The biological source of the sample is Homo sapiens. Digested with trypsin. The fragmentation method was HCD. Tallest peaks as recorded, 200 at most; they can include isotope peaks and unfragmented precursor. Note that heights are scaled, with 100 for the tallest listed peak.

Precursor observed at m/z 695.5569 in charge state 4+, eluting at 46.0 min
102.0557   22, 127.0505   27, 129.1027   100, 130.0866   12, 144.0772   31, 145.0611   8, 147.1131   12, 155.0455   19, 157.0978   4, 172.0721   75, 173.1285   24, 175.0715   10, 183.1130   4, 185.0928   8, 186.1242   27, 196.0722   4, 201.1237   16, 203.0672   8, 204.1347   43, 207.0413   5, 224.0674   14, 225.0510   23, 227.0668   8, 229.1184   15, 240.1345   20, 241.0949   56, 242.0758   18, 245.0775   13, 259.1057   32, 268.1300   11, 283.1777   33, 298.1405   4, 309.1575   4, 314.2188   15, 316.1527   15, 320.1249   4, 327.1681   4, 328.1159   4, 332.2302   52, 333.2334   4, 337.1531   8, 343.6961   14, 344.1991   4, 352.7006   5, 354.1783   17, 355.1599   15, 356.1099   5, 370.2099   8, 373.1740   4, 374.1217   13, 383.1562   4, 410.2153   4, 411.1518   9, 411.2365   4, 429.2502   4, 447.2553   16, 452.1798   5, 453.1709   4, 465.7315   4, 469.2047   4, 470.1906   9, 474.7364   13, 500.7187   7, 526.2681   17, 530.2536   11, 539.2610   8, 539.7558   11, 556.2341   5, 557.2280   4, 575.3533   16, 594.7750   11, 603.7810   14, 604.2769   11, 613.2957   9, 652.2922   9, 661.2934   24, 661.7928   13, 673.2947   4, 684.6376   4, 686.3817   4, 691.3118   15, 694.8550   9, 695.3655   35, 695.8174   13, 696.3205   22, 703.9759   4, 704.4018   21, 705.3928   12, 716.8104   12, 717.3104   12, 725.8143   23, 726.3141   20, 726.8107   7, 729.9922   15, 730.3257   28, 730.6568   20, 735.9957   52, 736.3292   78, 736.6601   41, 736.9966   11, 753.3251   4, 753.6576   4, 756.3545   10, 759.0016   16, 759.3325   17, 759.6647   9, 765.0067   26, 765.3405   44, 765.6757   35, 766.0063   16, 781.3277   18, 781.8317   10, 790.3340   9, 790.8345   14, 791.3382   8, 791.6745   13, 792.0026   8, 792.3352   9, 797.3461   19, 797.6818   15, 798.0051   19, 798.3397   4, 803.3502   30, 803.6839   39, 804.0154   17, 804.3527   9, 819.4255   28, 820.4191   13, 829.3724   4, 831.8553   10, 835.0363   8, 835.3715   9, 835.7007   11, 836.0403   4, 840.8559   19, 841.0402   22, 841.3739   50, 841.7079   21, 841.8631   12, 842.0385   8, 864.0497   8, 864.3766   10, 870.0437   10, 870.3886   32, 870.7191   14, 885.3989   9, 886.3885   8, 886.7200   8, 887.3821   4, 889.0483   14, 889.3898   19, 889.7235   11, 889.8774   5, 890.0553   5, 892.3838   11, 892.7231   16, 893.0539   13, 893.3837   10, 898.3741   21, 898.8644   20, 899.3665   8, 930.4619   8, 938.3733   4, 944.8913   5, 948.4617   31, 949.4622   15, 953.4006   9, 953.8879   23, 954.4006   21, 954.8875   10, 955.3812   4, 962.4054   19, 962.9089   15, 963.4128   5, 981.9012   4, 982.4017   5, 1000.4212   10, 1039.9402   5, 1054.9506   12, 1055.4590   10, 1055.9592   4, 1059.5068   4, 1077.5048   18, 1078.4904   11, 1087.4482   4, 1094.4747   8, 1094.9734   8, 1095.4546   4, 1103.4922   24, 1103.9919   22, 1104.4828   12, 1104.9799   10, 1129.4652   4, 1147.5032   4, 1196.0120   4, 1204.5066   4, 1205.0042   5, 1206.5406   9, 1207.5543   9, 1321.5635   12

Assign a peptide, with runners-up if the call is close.
NGSLDSPGKQDTEEDEEEDEKDKGK, probability 99%

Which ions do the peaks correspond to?
* 102.0557 = immonium E
* 127.0505 = int GS-H2O
* 129.1027 = y1-H2O
* 130.0866 = y1-NH3
* 144.0772 = a2
* 145.0611 = int GS
* 147.1131 = y1
* 155.0455 = b2-NH3
* 157.0978 = int SP-CO
* 172.0721 = b2
* 173.1285 = int SL-CO
* 175.0715 = int DS-CO
* 183.1130 = int SL-H2O
* 185.0928 = int SP
* 186.1242 = y2-H2O
* 201.1237 = int SL
* 203.0672 = int DS
* 204.1347 = y2
* 227.0668 = int ED-H2O
* 229.1184 = int LD
* 241.0949 = b3-H2O
* 242.0758 = b3-NH3
* 245.0775 = int ED
* 259.1057 = b3
* 283.1777 = int PGK
* 298.1405 = int SLD-H2O
* 314.2188 = y3-H2O
* 316.1527 = int SLD
* 332.2302 = y3
* 333.2334 = y3 M+1
* 343.6961 = y6-H2O^2+
* 344.1991 = y6-H2O^2+ M+1
* 352.7006 = y6^2+
* 354.1783 = b4-H2O
* 355.1599 = b4-NH3
* 356.1099 = int EED-H2O
* 370.2099 = int SPGK
* 373.1740 = int DEK
* 374.1217 = int EED
* 410.2153 = y7^2+
* 411.2365 = int PGKQ
* 429.2502 = y4-H2O
* 447.2553 = y4
* 465.7315 = y8-H2O^2+
* 469.2047 = b5-H2O
* 470.1906 = b5-NH3
* 474.7364 = y8^2+
* 530.2536 = y9-H2O^2+
* 539.2610 = y9^2+
* 556.2341 = b6-H2O
* 557.2280 = b6-NH3
* 575.3533 = y5
* 594.7750 = y10-H2O^2+
* 603.7810 = y10^2+
* 604.2769 = y10^2+ M+1
* 652.2922 = y11-H2O^2+
* 661.2934 = y11^2+
* 661.7928 = y11^2+ M+1
* 684.6376 = y17^3+
* 686.3817 = y6-H2O
* 691.3118 = precursor-NH3^4+
* 704.4018 = y6
* 716.8104 = y12-H2O^2+
* 717.3104 = y12-NH3^2+
* 725.8143 = y12^2+
* 726.3141 = y12^2+ M+1
* 726.8107 = y12^2+ M+2
* 735.9957 = y19^3+
* 736.3292 = y19^3+ M+1
* 736.6601 = y19^3+ M+2
* 736.9966 = y19^3+ M+3
* 765.0067 = y20^3+
* 765.3405 = y20^3+ M+1
* 765.6757 = y20^3+ M+2
* 766.0063 = y20^3+ M+3
* 781.3277 = y13-H2O^2+
* 781.8317 = y13-H2O^2+ M+1
* 790.3340 = y13^2+
* 790.8345 = y13^2+ M+1
* 791.3382 = y13^2+ M+2
* 803.3502 = y21^3+
* 803.6839 = y21^3+ M+1
* 804.0154 = y21^3+ M+2
* 804.3527 = y21^3+ M+3
* 819.4255 = y7
* 831.8553 = y14-H2O^2+
* 840.8559 = y14^2+
* 841.0402 = y22^3+
* 841.3739 = y22^3+ M+1
* 841.7079 = y22^3+ M+2
* 842.0385 = y22^3+ M+3
* 870.0437 = y23^3+
* 889.0483 = y24^3+
* 889.3898 = y24^3+ M+1
* 889.7235 = y24^3+ M+2
* 889.8774 = y15-NH3^2+
* 890.0553 = y24^3+ M+3
* 898.3741 = y15^2+
* 930.4619 = y8-H2O
* 948.4617 = y8
* 949.4622 = y8 M+1
* 953.4006 = y16-H2O^2+
* 953.8879 = y16-NH3^2+
* 962.4054 = y16^2+
* 962.9089 = y16^2+ M+1
* 963.4128 = y16^2+ M+2
* 1054.9506 = y18^2+
* 1055.4590 = y18^2+ M+1
* 1055.9592 = y18^2+ M+2
* 1059.5068 = y9-H2O
* 1077.5048 = y9
* 1094.4747 = y19-H2O^2+
* 1094.9734 = y19-H2O^2+ M+1
* 1103.4922 = y19^2+
* 1103.9919 = y19^2+ M+1
* 1196.0120 = y21-NH3^2+
* 1204.5066 = y21^2+
* 1205.0042 = y21^2+ M+1
* 1206.5406 = y10
* 1207.5543 = y10 M+1
* 1321.5635 = y11

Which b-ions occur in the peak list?
b2 and b3.

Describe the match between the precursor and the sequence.
The m/z should be 695.5561 in theory, so the error is +1.2 ppm.

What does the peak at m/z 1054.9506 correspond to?
m/z 1054.9506, ion y18^2+, the last 18 residues (GKQDTEEDEEEDEKDKGK), charge 2+.

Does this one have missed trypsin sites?
Missed after K9, K21 and K23; count 3.